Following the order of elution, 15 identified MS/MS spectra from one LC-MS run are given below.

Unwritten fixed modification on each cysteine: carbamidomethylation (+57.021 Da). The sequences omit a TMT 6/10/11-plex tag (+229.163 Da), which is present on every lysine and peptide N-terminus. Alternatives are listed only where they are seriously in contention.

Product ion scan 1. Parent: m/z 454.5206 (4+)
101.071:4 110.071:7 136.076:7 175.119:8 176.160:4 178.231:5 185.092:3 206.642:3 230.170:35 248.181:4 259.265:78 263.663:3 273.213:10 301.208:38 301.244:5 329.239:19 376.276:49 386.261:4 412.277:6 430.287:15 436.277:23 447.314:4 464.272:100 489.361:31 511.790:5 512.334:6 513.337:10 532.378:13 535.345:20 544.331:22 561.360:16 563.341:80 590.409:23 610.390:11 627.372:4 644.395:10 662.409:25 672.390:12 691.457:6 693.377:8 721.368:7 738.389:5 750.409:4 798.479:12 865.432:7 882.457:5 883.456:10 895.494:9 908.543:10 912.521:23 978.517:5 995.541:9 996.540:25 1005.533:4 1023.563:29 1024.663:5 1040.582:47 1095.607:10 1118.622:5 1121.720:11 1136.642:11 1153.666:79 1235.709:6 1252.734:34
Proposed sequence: AYVVLQNHEKR (99%)
Calculated monoisotopic mass: 1814.0568 Da
Error: -2.0 ppm
From protein: Uncharacterized acyl--CoA ligase YtcI (ytcI, C0SPB0)
Species: Bacillus subtilis
Assigned peaks:
175.119: y1
532.378: y2
798.479: y4
912.521: y5
1040.582: y6
1153.666: y7
1252.734: y8
301.208: b1
464.272: b2
563.341: b3
662.409: b4
895.494: y5-NH3
1023.563: y6-NH3
511.790: y6-H2O 2+
1235.709: y8-NH3
644.395: b4-H2O
1136.642: b8-H2O
273.213: a1
436.277: a2
535.345: a3
101.071: Q immonium
110.071: H immonium
136.076: Y immonium
230.170: intact tag
Apparently also in the isolation window: VTNQTTLK/3 at m/z 454.95, with y1 376.276, b2 430.287, y2 489.361, b3 544.331, y3 590.409, b4 672.390, y4 691.457

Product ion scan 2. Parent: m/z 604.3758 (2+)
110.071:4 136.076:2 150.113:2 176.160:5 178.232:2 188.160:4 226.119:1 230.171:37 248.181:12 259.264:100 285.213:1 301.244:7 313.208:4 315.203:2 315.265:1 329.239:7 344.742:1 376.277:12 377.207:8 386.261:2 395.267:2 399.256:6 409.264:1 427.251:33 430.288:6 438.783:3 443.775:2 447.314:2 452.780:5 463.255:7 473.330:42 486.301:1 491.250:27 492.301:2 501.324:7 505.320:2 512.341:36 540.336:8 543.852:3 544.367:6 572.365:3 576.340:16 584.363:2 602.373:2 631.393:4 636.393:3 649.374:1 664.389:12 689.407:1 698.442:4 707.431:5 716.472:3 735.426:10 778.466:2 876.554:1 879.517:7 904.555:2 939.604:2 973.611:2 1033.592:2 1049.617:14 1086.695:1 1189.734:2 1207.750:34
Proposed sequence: VTAYAPK (99%)
Calculated monoisotopic mass: 1206.7378 Da
Error: -0.6 ppm
From protein: Uncharacterized protein YqeH (yqeH, P54453)
Species: Bacillus subtilis
Assigned peaks:
376.277: y1
473.330: y2
544.367: y3
707.431: y4
778.466: y5
879.517: y6
329.239: b1
430.288: b2
501.324: b3
664.389: b4
735.426: b5
301.244: a1
636.393: a4
1207.750: precursor
136.076: Y immonium
230.171: intact tag

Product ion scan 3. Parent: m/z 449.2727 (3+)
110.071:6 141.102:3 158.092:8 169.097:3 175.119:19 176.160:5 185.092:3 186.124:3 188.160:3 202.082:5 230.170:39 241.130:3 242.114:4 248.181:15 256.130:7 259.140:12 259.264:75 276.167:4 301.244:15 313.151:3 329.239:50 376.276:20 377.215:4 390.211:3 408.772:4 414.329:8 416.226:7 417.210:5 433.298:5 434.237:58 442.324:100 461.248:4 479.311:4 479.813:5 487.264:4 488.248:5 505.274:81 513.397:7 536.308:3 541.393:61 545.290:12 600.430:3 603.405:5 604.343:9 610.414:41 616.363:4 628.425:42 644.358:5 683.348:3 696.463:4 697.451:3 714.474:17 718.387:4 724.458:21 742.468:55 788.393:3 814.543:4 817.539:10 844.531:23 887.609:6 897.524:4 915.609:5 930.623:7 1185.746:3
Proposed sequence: VIVSNVAGTTR (99%)
Calculated monoisotopic mass: 1344.7928 Da
Error: +2.6 ppm
From protein: GTPase Der (der, P50743)
Species: Bacillus subtilis
Assigned peaks:
175.119: y1
276.167: y2
377.215: y3
434.237: y4
505.274: y5
604.343: y6
718.387: y7
329.239: b1
442.324: b2
541.393: b3
628.425: b4
742.468: b5
158.092: y1-NH3
259.140: y2-NH3
416.226: y4-H2O
417.210: y4-NH3
487.264: y5-H2O
488.248: y5-NH3
788.393: y8-NH3
610.414: b4-H2O
724.458: b5-H2O
301.244: a1
414.329: a2
513.397: a3
600.430: a4
714.474: a5
202.082: internal SN
230.170: intact tag

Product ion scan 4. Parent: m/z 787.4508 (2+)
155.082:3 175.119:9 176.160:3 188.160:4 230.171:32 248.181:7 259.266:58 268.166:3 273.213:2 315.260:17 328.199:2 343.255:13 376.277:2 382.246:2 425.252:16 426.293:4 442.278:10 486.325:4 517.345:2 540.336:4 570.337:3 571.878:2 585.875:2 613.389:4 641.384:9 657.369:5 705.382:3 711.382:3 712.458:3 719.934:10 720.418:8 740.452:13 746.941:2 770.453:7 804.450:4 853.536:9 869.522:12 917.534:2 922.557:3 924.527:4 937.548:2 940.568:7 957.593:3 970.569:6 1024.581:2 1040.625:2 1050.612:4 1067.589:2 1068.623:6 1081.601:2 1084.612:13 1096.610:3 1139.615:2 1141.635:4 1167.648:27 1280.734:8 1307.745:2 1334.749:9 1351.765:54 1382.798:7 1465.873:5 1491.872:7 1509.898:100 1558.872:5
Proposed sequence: LM(ox)NTVLSQPGIR (99%)
Calculated monoisotopic mass: 1572.8861 Da
Error: +0.6 ppm
From protein: Uncharacterized protein YqgO (yqgO, P54492)
Species: Bacillus subtilis
Assigned peaks:
175.119: y1
442.278: y4
570.337: y5
657.369: y6
770.453: y7
869.522: y8
970.569: y9
1084.612: y10
343.255: b1
705.382: b4
804.450: b5
917.534: b6
328.199: y3-NH3
425.252: y4-NH3
1067.589: y10-NH3
1167.648: y11-CH4SO
426.293: b2-CH4SO
540.336: b3-CH4SO
641.384: b4-CH4SO
740.452: b5-CH4SO
853.536: b6-CH4SO
940.568: b7-CH4SO
1068.623: b8-CH4SO
315.260: a1
268.166: internal PGI
230.171: intact tag

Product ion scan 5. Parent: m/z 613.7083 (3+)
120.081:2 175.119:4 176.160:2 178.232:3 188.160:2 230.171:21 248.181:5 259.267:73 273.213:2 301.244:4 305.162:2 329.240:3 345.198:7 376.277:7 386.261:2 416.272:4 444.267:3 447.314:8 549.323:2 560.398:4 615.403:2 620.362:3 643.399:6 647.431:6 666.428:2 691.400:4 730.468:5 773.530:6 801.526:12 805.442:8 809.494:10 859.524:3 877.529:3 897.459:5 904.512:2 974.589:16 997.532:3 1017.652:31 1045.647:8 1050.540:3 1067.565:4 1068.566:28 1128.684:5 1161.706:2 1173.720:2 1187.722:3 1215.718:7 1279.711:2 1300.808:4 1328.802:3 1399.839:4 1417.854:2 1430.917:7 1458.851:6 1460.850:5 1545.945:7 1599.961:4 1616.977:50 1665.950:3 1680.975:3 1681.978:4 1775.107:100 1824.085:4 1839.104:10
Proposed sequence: DVKPFM(ox)SIAK (90%)
Calculated monoisotopic mass: 1838.0944 Da
Error: +4.7 ppm
From protein: Benzaldehyde dehydrogenase YfmT (yfmT, O06478)
Species: Bacillus subtilis
Assigned peaks:
376.277: y1
447.314: y2
560.398: y3
647.431: y4
345.198: b1
444.267: b2
801.526: b3
1045.647: b5
1279.711: b7
730.468: y5-CH4SO
974.589: y7-CH4SO
1430.917: y9-CH4SO
1128.684: b6-CH4SO
1215.718: b7-CH4SO
1328.802: b8-CH4SO
1399.839: b9-CH4SO
416.272: a2
773.530: a3
1017.652: a5
1839.104: precursor
120.081: F immonium
230.171: intact tag

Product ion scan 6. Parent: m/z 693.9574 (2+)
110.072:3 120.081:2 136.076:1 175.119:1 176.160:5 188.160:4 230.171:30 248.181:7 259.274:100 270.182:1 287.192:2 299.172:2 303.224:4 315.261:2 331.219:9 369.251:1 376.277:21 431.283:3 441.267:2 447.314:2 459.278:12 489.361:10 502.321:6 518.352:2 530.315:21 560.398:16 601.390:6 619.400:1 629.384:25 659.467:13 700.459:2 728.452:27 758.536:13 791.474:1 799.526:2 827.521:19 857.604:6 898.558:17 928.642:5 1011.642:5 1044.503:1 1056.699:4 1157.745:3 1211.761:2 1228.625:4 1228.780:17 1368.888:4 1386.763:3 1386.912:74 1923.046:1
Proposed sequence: TQAVVVAIK (99%)
Calculated monoisotopic mass: 1385.9012 Da
Error: -0.7 ppm
From protein: Transcriptional regulatory protein DegU (degU, P13800)
Species: Bacillus subtilis
Assigned peaks:
376.277: y1
489.361: y2
560.398: y3
659.467: y4
758.536: y5
857.604: y6
928.642: y7
1056.699: y8
331.219: b1
459.278: b2
530.315: b3
629.384: b4
728.452: b5
827.521: b6
898.558: b7
1011.642: b8
441.267: b2-H2O
303.224: a1
431.283: a2
502.321: a3
601.390: a4
700.459: a5
799.526: a6
1386.912: precursor
270.182: internal AVV
299.172: internal QAV
369.251: internal AVVV
230.171: intact tag

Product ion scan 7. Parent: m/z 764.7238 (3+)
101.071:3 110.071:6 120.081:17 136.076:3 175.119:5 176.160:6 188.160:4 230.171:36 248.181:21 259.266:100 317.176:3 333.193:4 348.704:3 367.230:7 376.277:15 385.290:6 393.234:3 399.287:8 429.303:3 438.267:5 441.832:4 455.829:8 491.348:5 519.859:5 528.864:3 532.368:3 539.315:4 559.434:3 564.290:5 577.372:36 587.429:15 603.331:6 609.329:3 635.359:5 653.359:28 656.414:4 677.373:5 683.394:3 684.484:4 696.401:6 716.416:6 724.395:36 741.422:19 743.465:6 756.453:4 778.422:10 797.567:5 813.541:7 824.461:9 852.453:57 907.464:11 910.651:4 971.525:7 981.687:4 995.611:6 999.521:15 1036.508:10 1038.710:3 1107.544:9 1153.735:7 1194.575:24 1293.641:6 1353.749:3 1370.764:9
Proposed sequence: HATGGAQFVSAEETLNQFR (99%)
Calculated monoisotopic mass: 2291.1497 Da
Error: -0.1 ppm
From protein: Putative dipeptidase YkvY (ykvY, O31689)
Species: Bacillus subtilis
Assigned peaks:
175.119: y1
564.290: y4
677.373: y5
778.422: y6
907.464: y7
1036.508: y8
1107.544: y9
1194.575: y10
1293.641: y11
367.230: b1
438.267: b2
539.315: b3
653.359: b5
724.395: b6
852.453: b7
999.521: b8
696.401: a6
824.461: a7
971.525: a8
101.071: Q immonium
110.071: H immonium
120.081: F immonium
230.171: intact tag

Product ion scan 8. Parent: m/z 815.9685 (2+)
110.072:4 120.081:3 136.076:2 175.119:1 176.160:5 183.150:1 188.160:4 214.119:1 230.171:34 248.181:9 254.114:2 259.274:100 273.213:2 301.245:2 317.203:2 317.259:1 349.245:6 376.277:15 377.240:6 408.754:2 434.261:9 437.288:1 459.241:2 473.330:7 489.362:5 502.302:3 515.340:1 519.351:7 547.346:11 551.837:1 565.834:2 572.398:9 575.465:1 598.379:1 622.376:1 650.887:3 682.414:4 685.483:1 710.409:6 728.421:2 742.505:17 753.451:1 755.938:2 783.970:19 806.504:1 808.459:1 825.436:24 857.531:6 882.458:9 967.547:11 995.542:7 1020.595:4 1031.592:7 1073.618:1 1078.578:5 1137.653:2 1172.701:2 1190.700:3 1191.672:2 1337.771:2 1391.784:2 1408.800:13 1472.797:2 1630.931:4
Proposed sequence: FGLYDGIM(ox)IK (99%)
Calculated monoisotopic mass: 1629.9206 Da
Error: +1.1 ppm
From protein: Probable nicotinate-nucleotide pyrophosphorylase [carboxylating] (nadC, P39666)
Species: Bacillus subtilis
Assigned peaks:
376.277: y1
489.362: y2
806.504: y5
377.240: b1
434.261: b2
547.346: b3
710.409: b4
825.436: b5
882.458: b6
995.542: b7
572.398: y3-CH4SO
685.483: y4-CH4SO
742.505: y5-CH4SO
857.531: y6-CH4SO
1020.595: y7-CH4SO
1190.700: y9-CH4SO
1078.578: b8-CH4SO
1191.672: b9-CH4SO
349.245: a1
519.351: a3
682.414: a4
967.547: a7
783.970: precursor-CH4SO 2+
1630.931: precursor
120.081: F immonium
136.076: Y immonium
230.171: intact tag

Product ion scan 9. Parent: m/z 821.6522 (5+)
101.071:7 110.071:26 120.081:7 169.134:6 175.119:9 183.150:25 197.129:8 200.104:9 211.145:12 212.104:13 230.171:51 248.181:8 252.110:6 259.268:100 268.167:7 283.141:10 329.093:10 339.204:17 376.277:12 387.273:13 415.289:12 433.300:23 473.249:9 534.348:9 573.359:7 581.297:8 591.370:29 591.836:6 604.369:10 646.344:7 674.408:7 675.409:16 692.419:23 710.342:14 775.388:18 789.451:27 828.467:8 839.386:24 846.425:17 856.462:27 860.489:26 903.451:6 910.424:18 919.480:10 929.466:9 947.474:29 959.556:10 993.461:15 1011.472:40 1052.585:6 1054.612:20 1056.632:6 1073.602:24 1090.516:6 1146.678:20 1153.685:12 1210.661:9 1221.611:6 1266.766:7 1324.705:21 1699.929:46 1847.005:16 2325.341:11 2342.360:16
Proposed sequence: M(ox)GFEEATPIQAQTIPLGLSNKDVIGQAQTGTGK (90%)
Calculated monoisotopic mass: 4103.2181 Da
Error: +1.6 ppm
From protein: DEAD-box ATP-dependent RNA helicase CshA (cshA, P96614)
Species: Bacillus subtilis
Assigned peaks:
376.277: y1
433.300: y2
534.348: y3
591.370: y4
692.419: y5
2342.360: y19
581.297: b3
710.342: b4
839.386: b5
910.424: b6
1011.472: b7
1221.611: b9
415.289: y2-H2O
573.359: y4-H2O
674.408: y5-H2O
2325.341: y19-NH3
646.344: b4-CH4SO
775.388: b5-CH4SO
846.425: b6-CH4SO
947.474: b7-CH4SO
993.461: b7-H2O
1090.516: b8-H2O
268.167: internal PLG
339.204: internal PIQ
101.071: Q immonium
120.081: F immonium
230.171: intact tag
Apparently also in the isolation window: IGFGANAVGGHNLFPNLNDETGKDLVR/4 at m/z 821.70, with y1 175.119, y3 387.273, b4 604.369, b5 675.409, b6 789.451, b7 860.489, b8 959.556, b10 1073.602, y8 1146.678, b11 1210.661, b12 1324.705, y13 1699.929, y14 1847.005

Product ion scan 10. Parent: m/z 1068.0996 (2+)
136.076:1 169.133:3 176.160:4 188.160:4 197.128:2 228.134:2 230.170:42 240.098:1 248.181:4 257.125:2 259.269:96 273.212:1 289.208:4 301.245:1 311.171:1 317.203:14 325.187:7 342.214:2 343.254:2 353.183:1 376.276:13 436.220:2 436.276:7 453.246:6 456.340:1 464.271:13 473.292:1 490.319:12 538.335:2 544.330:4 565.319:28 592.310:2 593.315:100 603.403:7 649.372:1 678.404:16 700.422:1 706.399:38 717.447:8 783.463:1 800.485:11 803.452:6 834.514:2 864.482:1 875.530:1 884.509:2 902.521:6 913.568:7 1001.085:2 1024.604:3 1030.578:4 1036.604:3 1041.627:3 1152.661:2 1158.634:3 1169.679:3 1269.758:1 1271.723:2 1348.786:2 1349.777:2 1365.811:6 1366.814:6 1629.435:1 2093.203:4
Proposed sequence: SFEIPVQQLM(ox)NLNK (99%)
Calculated monoisotopic mass: 2134.1862 Da
Error: -0.7 ppm
From protein: Uncharacterized protein YkzQ (ykzQ, C0H403)
Species: Bacillus subtilis
Assigned peaks:
376.276: y1
490.319: y2
603.403: y3
717.447: y4
864.482: y5
317.203: b1
464.271: b2
593.315: b3
706.399: b4
803.452: b5
902.521: b6
1030.578: b7
1158.634: b8
1271.723: b9
473.292: y2-NH3
700.422: y4-NH3
800.485: y5-CH4SO
913.568: y6-CH4SO
1041.627: y7-CH4SO
1169.679: y8-CH4SO
1365.811: y10-CH4SO
884.509: b6-H2O
289.208: a1
436.276: a2
565.319: a3
678.404: a4
169.133: internal PV-CO
197.128: internal PV
228.134: internal VQ
257.125: internal QQ
325.187: internal PVQ
453.246: internal PVQQ
230.170: intact tag
1366.814: y10-CH4SO iso1

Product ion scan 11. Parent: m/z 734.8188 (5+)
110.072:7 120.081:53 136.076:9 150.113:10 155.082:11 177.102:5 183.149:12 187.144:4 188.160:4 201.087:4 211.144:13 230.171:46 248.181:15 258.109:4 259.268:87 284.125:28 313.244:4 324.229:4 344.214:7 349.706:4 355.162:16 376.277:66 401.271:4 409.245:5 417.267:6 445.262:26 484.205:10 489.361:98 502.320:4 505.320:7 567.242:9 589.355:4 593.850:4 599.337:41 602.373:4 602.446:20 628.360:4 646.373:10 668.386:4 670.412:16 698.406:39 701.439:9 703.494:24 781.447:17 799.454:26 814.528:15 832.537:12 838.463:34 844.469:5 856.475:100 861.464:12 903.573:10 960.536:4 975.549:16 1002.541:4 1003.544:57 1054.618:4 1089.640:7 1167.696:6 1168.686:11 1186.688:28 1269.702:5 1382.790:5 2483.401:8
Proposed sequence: NTPGVTGFVGSAGSGSKPTPLLPGEAETILK (99%)
Calculated monoisotopic mass: 3669.0598 Da
Error: -0.6 ppm
From protein: Transcription termination/antitermination protein NusG (nusG, Q06795)
Species: Bacillus subtilis
Assigned peaks:
376.277: y1
489.361: y2
602.446: y3
703.494: y4
832.537: y5
903.573: y6
1089.640: y8
1186.688: y9
593.850: y9 2+
344.214: b1
445.262: b2
599.337: b4
698.406: b5
799.454: b6
856.475: b7
1003.544: b8
814.528: y5-H2O
1168.686: y9-H2O
781.447: b6-H2O
838.463: b7-H2O
417.267: a2
670.412: a5
975.549: a8
155.082: internal PG
183.149: internal PL-CO
201.087: internal EA
211.144: internal PL
258.109: internal GEA
284.125: internal PGE
324.229: internal PLL
355.162: internal PGEA
409.245: internal PTPL
484.205: internal PGEAE
502.320: internal GSK
589.355: internal SGSK
120.081: F immonium
230.171: intact tag

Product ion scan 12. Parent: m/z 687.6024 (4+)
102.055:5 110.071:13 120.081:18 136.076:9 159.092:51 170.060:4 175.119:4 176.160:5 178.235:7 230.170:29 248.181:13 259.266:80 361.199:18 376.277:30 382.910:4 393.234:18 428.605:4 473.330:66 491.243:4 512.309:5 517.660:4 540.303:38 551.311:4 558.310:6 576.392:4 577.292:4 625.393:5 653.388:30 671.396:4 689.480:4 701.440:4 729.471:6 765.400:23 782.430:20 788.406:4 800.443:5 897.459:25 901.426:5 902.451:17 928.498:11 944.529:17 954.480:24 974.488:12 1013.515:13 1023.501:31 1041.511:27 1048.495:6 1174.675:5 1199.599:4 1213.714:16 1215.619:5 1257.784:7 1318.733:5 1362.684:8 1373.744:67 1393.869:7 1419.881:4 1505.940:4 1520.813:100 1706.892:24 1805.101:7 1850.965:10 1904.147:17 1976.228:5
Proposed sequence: YFLEDGSWFCLRPSGTEPK (99%)
Calculated monoisotopic mass: 2746.3831 Da
Error: -0.9 ppm
From protein: Phosphoglucomutase (pgcA, P18159)
Species: Bacillus subtilis
Assigned peaks:
376.277: y1
473.330: y2
944.529: y7
1213.714: y9
1373.744: y10
1520.813: y11
1706.892: y12
393.234: b1
540.303: b2
653.388: b3
782.430: b4
897.459: b5
954.480: b6
1041.511: b7
902.451: b12 2+
974.488: y15-H2O 2+
1023.501: b7-H2O
512.309: a2
625.393: a3
1013.515: a7
577.292: internal FCLR
102.055: E immonium
120.081: F immonium
136.076: Y immonium
159.092: W immonium
230.170: intact tag

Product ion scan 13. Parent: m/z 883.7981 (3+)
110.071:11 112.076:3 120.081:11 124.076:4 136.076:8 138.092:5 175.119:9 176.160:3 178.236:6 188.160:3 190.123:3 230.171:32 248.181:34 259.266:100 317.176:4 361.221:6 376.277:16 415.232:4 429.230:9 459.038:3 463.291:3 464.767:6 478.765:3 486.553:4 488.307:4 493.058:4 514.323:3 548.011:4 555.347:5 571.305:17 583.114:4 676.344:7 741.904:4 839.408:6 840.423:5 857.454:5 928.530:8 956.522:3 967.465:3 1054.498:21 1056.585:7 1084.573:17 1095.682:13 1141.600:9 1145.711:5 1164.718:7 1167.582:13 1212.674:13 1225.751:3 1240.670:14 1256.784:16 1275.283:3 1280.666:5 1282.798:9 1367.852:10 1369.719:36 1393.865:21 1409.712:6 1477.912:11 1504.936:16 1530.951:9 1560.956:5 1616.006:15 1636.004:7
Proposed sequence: RPEMNVQGVELLSQYWESVR (90%)
Calculated monoisotopic mass: 2648.3584 Da
Error: +5.3 ppm
From protein: Pyruvate carboxylase (pyc, Q9KWU4)
Species: Bacillus subtilis
Assigned peaks:
175.119: y1
361.221: y3
676.344: y5
839.408: y6
967.465: y7
1054.498: y8
1167.582: y9
1280.666: y10
1409.712: y11
857.454: b5
429.230: b5 2+
956.522: b6
478.765: b6 2+
1084.573: b7
1141.600: b8
571.305: b8 2+
1240.670: b9
1369.719: b10
741.904: b11 2+
840.423: b5-NH3
928.530: a6
1056.585: a7
1212.674: a9
136.076: Y immonium
230.171: intact tag

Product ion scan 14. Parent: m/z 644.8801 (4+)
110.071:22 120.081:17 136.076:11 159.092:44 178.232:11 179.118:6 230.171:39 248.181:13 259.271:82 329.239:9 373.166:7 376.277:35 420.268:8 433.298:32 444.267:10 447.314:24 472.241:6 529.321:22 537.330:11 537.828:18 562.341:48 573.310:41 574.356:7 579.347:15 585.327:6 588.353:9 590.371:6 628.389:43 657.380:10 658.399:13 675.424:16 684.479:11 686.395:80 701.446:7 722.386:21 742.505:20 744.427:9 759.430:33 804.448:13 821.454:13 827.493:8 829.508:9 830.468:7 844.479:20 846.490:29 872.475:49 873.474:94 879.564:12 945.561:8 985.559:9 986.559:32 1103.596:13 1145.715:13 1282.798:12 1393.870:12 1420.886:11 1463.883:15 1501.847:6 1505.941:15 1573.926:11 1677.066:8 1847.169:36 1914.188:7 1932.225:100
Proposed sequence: VDELWIQPSSSLLHVPVAK (90%)
Calculated monoisotopic mass: 2575.4780 Da
Error: +5.2 ppm
From protein: 5-methyltetrahydropteroyltriglutamate--homocysteine methyltransferase (metE, P80877)
Species: Bacillus subtilis
Assigned peaks:
376.277: y1
447.314: y2
742.505: y5
879.564: y6
1463.883: y12
329.239: b1
444.267: b2
573.310: b3
686.395: b4
872.475: b5
985.559: b6
1573.926: y13-H2O
658.399: a4
844.479: a5
472.241: internal PSSSL
585.327: internal PSSSLL
110.071: H immonium
159.092: W immonium
230.171: intact tag

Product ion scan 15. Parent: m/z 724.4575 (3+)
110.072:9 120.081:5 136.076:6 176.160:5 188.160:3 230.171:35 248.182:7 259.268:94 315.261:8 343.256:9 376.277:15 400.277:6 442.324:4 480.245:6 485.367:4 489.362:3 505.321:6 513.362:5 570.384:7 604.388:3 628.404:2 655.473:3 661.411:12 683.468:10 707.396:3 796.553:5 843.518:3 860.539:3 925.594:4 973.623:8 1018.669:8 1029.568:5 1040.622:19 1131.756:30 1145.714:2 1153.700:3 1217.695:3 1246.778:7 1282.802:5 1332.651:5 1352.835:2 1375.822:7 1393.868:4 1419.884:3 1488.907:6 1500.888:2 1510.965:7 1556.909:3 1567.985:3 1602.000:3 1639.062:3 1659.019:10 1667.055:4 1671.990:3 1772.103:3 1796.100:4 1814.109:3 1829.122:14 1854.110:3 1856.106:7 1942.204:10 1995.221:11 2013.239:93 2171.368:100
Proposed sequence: LGLGLIEDIKGVEK (99%)
Calculated monoisotopic mass: 2170.3545 Da
Error: -1.8 ppm
From protein: Phosphopentomutase (drm, P46353)
Species: Bacillus subtilis
Assigned peaks:
376.277: y1
505.321: y2
604.388: y3
661.411: y4
1018.669: y5
1131.756: y6
1246.778: y7
1375.822: y8
1488.907: y9
1602.000: y10
1659.019: y11
1772.103: y12
1829.122: y13
343.256: b1
400.277: b2
513.362: b3
570.384: b4
683.468: b5
796.553: b6
925.594: b7
1040.622: b8
1153.700: b9
1510.965: b10
1567.985: b11
1667.055: b12
1796.100: b13
315.261: a1
485.367: a3
655.473: a5
1639.062: a12
2171.368: precursor
230.171: intact tag

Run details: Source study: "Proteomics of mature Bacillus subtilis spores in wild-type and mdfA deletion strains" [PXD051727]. Taxonomy: Bacillus subtilis PY79. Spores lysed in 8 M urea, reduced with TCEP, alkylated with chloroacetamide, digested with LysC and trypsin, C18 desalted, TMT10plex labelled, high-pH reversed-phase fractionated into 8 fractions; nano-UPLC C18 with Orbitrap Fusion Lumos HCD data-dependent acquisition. Sample conditions: strain: PY79; material: mature spores; extract: high pH reversed-phase peptide fraction; fraction: 6. Digestion: trypsin.